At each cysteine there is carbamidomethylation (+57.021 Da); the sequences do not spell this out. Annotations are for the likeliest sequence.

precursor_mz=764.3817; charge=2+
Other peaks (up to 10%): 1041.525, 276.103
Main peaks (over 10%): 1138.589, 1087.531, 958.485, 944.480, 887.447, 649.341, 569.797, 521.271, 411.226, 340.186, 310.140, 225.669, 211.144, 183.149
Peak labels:
y8: 887.447
PI-CO internal: 183.149
y10: 1087.531
PIE internal: 340.186
y9: 958.485
PI internal: 211.144
b3-H2O: 310.140
PIEA internal: 411.226
y12²⁺: 649.341
Candidate peptides:
- ETPIEAPASEIQDK: 0.90
Formula: C65H106N16O26 | Precursor error: +1.6 ppm | Explained intensity: 75% | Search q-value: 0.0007 | Protein's organism: Solanum lycopersicum | Measured neutral mass: 1526.749 Da | Stretches of unproven order: E1-T2, P3-I4, P7-K14

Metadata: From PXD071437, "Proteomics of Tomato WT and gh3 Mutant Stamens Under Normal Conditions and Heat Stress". The sample was obtained from Solanum lycopersicum. Sample details: strain: Micro-Tom; material: stamens from 10 mm floral buds. The enzyme used for digestion was trypsin. Acquisition was done on Q Exactive.